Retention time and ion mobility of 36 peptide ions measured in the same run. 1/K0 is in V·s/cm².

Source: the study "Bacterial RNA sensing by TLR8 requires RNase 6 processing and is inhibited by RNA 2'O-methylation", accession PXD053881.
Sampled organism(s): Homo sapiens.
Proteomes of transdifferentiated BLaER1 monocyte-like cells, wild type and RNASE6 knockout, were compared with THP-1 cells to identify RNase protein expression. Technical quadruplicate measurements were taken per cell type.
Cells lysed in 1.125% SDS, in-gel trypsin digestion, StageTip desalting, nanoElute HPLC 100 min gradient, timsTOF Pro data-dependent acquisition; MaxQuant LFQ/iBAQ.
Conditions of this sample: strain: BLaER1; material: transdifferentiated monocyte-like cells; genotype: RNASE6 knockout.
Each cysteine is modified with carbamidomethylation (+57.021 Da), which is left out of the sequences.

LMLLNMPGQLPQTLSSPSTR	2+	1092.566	83.6	1.272
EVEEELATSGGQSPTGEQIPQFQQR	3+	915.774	61.3	0.921
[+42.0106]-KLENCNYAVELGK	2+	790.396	46.1	1.042
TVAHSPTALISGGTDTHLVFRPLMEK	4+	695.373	67.9	0.961
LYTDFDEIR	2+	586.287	54.4	0.900
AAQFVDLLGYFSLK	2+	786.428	92.1	1.026
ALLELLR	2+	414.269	67.4	0.777
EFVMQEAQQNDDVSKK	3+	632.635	27.7	0.857
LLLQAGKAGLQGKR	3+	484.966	35.5	0.747
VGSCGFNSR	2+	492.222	8.9	0.819
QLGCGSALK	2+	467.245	12.1	0.823
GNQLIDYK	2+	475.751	25.3	0.835
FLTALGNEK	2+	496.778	35.0	0.833
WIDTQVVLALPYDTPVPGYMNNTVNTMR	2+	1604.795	90.1	1.487
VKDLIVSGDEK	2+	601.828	16.1	0.938
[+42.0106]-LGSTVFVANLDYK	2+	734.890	75.8	1.033
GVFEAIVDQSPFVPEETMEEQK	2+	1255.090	86.1	1.293
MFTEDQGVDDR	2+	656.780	24.8	0.929
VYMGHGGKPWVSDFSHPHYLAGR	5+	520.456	46.8	0.847
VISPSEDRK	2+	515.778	5.8	0.847
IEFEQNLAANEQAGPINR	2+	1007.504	56.8	1.142
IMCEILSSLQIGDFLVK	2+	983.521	92.8	1.183
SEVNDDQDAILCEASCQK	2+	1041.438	45.5	1.156
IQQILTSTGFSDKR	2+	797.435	39.8	1.084
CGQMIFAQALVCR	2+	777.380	70.9	1.023
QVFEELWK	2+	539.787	65.3	0.852
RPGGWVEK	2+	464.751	7.8	0.782
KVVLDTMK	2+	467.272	12.8	0.830
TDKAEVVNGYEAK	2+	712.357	12.4	1.016
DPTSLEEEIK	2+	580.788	42.6	0.885
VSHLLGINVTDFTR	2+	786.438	69.1	1.050
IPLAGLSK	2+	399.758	33.9	0.762
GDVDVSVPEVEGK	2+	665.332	44.0	0.932
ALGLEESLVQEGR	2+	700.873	57.8	0.981
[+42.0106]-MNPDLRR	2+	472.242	21.3	0.814
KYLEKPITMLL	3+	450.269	66.3	0.726